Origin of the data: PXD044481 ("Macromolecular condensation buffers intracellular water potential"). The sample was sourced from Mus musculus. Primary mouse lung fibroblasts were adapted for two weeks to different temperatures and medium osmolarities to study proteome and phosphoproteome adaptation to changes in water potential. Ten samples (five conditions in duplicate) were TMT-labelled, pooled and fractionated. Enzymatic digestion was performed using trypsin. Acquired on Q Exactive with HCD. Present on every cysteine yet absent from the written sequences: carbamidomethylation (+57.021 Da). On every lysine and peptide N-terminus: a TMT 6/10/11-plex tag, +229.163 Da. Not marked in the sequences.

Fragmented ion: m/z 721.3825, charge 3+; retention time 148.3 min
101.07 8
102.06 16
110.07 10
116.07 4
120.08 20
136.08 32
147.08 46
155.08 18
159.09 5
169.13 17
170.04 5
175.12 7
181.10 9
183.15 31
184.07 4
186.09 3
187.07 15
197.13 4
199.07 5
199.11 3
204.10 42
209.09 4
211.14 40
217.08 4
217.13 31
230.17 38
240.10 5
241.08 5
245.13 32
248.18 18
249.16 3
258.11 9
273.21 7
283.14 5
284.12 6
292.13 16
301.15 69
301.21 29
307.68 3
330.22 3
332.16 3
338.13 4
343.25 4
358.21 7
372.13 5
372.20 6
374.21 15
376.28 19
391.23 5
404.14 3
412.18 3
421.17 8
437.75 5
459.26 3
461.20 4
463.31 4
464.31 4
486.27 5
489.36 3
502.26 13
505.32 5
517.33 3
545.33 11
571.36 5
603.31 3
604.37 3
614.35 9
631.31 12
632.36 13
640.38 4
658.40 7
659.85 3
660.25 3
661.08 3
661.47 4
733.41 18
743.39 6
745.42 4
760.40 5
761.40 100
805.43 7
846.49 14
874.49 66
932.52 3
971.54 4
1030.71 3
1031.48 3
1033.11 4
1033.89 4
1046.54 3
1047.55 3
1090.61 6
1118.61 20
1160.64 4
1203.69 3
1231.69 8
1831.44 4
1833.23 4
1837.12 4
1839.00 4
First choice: APFSELPFLPLYQEPGQ, probability 0.99
Precursor error: -1.9 ppm | Explained intensity: 76% | Bonds covered: 11 of 16 | Protein: Isoform 2 of Nuclear receptor-interacting protein 2 (Nrip2, Q9JHR9-2) | Measured neutral mass: 2161.126 Da
Labelled peaks: imm(Q) at 101.07; imm(E) at 102.06; imm(F) at 120.08; imm(Y) at 136.08; y(1) at 147.08; internal PG at 155.08; internal LP-CO at 183.15; y(2)-H2O at 186.09; y(2)-NH3 at 187.07; internal SE-H2O at 199.07; y(2) at 204.10; internal LP at 211.14; internal SE at 217.08; internal PF-CO at 217.13; intact tag at 230.17; internal QE-H2O at 240.10; internal PF at 245.13; internal QE at 258.11; a(1) at 273.21; y(3)-H2O at 283.14; y(3)-NH3 at 284.12; internal YQ at 292.13; y(3) at 301.15; b(1) at 301.21; internal PFS at 332.16; internal LPF at 358.21; internal PLY at 374.21; y(4)-H2O at 412.18; internal YQE at 421.17; internal PFSE at 461.20; internal PLYQ at 502.26; a(3) at 517.33; b(3) at 545.33; a(4) at 604.37; b(4)-H2O at 614.35; internal PLYQE at 631.31; b(4) at 632.36; a(5) at 733.41; b(5)-H2O at 743.39; b(5) at 761.40; a(6) at 846.49; b(6) at 874.49; b(7) at 971.54; a(8) at 1090.61; b(8) at 1118.61; a(9) at 1203.69; b(9) at 1231.69